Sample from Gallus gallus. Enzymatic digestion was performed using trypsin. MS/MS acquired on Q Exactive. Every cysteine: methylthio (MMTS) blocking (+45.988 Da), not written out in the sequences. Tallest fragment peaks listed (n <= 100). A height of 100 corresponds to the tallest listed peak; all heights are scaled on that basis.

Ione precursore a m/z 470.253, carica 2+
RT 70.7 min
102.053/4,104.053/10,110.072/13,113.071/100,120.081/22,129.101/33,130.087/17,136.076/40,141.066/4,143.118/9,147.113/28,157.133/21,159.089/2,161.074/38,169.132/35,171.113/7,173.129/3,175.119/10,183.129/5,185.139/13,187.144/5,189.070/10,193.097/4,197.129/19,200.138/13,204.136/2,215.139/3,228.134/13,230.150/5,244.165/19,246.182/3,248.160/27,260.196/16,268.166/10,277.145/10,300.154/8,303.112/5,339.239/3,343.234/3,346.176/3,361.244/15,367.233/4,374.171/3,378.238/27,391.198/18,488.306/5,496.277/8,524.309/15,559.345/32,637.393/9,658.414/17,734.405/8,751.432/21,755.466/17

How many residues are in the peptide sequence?
A total of 8 residues.

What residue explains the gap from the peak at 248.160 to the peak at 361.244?
Taking the difference yields 113.084, in agreement with leucine or isoleucine (L/I), residue mass 113.084.

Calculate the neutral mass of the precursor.
It is 938.491 Da, since (m/z − 1.00728) × 2 gives that value.

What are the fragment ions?
147.11 -> y1 +K | 248.16 -> y2 +T | 361.24 -> y3 +L | 524.31 -> y4 +Y | 637.39 -> y5 +L | 751.43 -> y6 +N | 189.07 -> b2 +GM | 303.11 -> b3 +N | 129.10 -> y1-18 | 130.09 -> y1-17 | 230.15 -> y2-18 | 343.23 -> y3-18 | 734.41 -> y6-17 | 161.07 -> a2 | 391.20 -> int NLY | 104.05 -> imm M | 136.08 -> imm Y

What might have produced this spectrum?
  GMNLYLTK 99%

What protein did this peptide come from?
Aminopeptidase (NPEPPS, A0A8V0ZZ05), residues 416 to 423; number of other genes with the same peptide: 1.

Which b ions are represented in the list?
b2 and b3.

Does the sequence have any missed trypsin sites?
Missed sites: 0.

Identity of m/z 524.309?
The signal at m/z 524.309 corresponds to y4, namely the last 4 residues (YLTK), charge 1+.